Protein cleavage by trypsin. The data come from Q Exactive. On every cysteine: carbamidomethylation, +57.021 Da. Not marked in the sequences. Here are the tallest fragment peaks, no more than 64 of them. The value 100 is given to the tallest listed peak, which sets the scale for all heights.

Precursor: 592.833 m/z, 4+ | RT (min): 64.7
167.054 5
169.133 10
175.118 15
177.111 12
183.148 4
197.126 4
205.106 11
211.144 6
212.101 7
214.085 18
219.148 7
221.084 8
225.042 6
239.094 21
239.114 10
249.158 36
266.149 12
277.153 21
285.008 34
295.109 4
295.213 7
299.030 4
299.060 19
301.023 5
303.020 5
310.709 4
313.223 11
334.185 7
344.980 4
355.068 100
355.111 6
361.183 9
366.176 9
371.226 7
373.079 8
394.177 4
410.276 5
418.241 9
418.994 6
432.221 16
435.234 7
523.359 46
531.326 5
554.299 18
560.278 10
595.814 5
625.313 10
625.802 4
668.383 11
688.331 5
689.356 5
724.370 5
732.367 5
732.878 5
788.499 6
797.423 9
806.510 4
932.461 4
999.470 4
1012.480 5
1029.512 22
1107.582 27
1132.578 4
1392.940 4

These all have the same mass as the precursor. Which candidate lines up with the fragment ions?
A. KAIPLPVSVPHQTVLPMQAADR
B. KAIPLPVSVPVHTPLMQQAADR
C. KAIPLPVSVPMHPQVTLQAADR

B, sequence KAIPLPVSVPVHTPLMQQAADR. b and y ions with a match: 10 for A, 13 for B and 10 for C.

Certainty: very high
Explained peaks: 523.36 is b5 | 1029.51 is y9 | 432.22 is y4 | 175.12 is y1 | 313.22 is b3 | 625.31 is y11-H2O++ | 560.28 is y5 | 361.18 is y3 | 295.21 is b3-H2O | 435.23 is internal-PVHT | 334.19 is internal-PVH | 788.50 is b8-H2O | 410.28 is b4 | 688.33 is y6 | 732.37 is y13++ | 1012.48 is y9-NH3 | 197.13 is b4-NH3++ | 806.51 is b8 | 310.71 is b6++ | 625.80 is y11-NH3++ | 932.46 is y8